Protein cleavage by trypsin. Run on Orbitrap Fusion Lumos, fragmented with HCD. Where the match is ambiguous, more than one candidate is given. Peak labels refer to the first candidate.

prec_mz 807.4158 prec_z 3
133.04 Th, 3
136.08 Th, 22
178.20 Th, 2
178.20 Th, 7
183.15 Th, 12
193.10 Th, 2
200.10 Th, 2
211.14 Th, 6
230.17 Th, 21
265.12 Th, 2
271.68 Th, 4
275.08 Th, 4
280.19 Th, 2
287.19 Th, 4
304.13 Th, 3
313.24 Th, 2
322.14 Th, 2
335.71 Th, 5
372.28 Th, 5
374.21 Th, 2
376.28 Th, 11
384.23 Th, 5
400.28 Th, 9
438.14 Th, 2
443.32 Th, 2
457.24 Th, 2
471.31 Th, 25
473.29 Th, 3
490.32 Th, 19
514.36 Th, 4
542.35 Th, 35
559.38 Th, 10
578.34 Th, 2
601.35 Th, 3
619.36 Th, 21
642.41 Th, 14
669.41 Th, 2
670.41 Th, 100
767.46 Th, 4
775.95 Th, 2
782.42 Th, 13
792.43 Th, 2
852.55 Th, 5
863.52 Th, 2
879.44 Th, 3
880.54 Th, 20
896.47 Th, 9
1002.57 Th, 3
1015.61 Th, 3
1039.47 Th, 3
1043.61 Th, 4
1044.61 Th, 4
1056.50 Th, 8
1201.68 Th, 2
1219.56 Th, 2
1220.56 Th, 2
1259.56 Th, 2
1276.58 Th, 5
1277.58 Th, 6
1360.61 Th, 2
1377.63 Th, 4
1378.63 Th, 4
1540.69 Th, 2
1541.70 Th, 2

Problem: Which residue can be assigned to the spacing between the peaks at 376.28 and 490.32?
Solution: The distance between the peaks is 114.04, which fits the residue mass of asparagine (N), 114.04.

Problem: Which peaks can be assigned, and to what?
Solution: y1 +K[+229.1629] 376.28, y2 +N 490.32, y3 +E 619.36, y4 +Y 782.42, y5 +N 896.47, y6 +C[+57.0215] 1056.50, y7 +Y 1219.56, y8 +G 1276.58, y9 +T 1377.63, y10 +Y 1540.69, b1 +[+229.1629]-G 287.19, b2 +I 400.28, b3 +A 471.31, b4 +A 542.35, b5 +Q 670.41, b6 +P 767.46, b7 +L 880.54, b8 +Y 1043.61, b10 +TG 1201.68, y2-NH3 473.29, y3-H2O 601.35, y5-NH3 879.44, y6-NH3 1039.47, y8-NH3 1259.56, y9-NH3 1360.61, b7-NH3 863.52, a2 372.28, a3 443.32, a4 514.36, a5 642.41, a7 852.55, a8 1015.61, int PL-CO 183.15, int AQ 200.10, int PL 211.14, int YT 265.12, int C[+57.0215]N 275.08, int YTG-H2O 304.13, int YTG 322.14, int PLY 374.21, int YC[+57.0215]N 438.14, imm. C(cam) 133.04, imm. Y 136.08, tag ion 230.17, b8 isotope 1044.61, y7 isotope 1220.56, y8 isotope 1277.58, y9 isotope 1378.63, y10 isotope 1541.70

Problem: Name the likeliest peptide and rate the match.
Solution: [+229.1629]-GIAAQPLYTGYC[+57.0215]NYENK[+229.1629] - 99%

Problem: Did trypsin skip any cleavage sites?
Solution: No missed sites.

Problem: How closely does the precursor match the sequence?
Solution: The theoretical value, m/z 807.4155, yields a relative error of +0.3 ppm.